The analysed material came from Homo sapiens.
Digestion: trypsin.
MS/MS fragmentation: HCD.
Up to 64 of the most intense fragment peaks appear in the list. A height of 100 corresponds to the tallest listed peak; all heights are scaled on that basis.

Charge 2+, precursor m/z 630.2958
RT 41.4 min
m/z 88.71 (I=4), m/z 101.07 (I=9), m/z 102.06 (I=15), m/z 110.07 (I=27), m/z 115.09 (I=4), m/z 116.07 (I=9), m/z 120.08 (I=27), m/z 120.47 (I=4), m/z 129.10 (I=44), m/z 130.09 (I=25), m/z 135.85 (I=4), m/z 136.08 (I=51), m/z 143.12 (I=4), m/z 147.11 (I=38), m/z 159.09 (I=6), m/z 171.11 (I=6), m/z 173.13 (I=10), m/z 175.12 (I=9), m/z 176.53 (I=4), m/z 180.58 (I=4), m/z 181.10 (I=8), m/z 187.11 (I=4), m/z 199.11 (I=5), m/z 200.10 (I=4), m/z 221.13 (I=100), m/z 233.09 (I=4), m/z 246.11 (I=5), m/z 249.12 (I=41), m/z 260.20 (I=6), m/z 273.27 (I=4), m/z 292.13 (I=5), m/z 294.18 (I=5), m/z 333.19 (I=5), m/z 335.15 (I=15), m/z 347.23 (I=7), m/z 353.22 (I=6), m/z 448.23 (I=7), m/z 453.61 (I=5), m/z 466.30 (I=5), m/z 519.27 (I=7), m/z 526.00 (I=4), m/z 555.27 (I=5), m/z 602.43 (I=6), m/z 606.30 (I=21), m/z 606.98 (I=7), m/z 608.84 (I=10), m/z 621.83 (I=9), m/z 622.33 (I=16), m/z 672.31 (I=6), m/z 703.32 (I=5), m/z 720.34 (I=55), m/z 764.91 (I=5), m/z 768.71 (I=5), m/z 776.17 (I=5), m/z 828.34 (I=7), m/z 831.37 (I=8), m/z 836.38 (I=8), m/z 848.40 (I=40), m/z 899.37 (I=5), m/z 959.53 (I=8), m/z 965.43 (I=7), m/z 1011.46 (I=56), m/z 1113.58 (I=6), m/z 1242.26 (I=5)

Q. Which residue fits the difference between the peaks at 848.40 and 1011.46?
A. Here the gap is 163.06, a match for tyrosine (Y) with its residue mass of 163.06.

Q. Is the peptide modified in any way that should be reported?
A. Yes; carbamidomethylation on C9.

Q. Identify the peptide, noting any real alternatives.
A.
* TFYQNSALC[Carbamidomethyl]R (confidence 99%)

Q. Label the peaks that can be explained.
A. Q immonium = 101.07, F immonium = 120.08, Y immonium = 136.08, y1 = 175.12, a2 = 221.13, b2 = 249.12, internal YQ = 292.13, y2 = 335.15, y3 = 448.23, y4 = 519.27, y5 = 606.30, y6-NH3 = 703.32, y6 = 720.34, y7-NH3 = 831.37, y7 = 848.40, y8 = 1011.46

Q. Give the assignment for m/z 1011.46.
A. The identity of the m/z 1011.46 peak is y8: the last 8 residues (YQNSALCR), charge 1+.